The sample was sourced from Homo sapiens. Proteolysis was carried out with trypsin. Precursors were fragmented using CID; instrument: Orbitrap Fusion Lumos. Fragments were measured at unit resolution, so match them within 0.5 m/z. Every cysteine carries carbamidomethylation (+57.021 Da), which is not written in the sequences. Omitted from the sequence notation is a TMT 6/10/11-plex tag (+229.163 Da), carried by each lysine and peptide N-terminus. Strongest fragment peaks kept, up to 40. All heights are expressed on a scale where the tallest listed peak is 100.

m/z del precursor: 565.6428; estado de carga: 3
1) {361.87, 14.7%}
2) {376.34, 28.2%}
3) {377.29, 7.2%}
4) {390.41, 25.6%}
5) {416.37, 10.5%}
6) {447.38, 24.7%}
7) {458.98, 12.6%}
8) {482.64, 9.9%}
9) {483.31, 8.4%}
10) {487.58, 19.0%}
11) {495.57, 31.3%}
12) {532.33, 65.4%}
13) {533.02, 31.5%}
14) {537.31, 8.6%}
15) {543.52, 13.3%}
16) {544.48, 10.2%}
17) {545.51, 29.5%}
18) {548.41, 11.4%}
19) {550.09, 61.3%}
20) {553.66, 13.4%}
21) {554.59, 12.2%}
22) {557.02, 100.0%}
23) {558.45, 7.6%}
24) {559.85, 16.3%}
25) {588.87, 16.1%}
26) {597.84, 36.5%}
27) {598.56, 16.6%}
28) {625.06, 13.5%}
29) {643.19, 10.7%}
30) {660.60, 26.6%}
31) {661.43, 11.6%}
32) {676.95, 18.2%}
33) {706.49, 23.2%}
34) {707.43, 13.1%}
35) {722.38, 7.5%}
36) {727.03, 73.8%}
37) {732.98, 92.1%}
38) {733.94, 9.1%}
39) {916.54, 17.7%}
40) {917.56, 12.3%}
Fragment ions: [(361.87, "y4++"), (376.34, "y1"), (377.29, "y1 M+1"), (390.41, "y5++"), (447.38, "y2"), (458.98, "b6++"), (487.58, "b7++"), (495.57, "y7++"), (558.45, "b8-H2O++"), (559.85, "precursor-H2O+++"), (625.06, "b9++"), (660.60, "b10++"), (676.95, "y10++"), (706.49, "b4"), (707.43, "b4 M+1"), (722.38, "y4"), (916.54, "b6"), (917.56, "b6 M+1")]
ID: LDFTPIGCDAK 99%
Modifications: only the fixed ones
Mass error: -2.9 ppm
Matched intensity: 33%
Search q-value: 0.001
Observed mass: 1693.907 Da